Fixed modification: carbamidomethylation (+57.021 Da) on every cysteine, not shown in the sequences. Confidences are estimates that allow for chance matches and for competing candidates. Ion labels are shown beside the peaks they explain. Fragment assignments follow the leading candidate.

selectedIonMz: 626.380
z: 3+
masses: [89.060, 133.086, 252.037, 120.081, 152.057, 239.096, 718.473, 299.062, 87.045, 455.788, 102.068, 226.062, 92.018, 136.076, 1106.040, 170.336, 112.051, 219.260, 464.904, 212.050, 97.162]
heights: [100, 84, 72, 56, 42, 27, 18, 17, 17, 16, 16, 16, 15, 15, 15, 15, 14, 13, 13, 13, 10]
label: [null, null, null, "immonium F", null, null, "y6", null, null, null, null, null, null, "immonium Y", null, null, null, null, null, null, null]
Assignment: (+42.01)-MEKYLLLLLLGIFLR (confidence 60%)
Observed mass: 1876.118 Da

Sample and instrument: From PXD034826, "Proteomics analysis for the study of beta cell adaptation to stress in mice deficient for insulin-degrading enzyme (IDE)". Species of origin: Mus musculus. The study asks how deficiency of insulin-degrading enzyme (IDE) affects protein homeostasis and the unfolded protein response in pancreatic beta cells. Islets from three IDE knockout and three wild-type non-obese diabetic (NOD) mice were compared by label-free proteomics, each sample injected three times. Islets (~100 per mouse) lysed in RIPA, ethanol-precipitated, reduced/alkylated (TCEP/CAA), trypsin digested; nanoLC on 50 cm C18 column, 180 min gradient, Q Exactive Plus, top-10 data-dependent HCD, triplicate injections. Proteins were proteolysed with trypsin. The peak lists were processed by MaxQuant, which moves fragments of known charge to their 1+ m/z.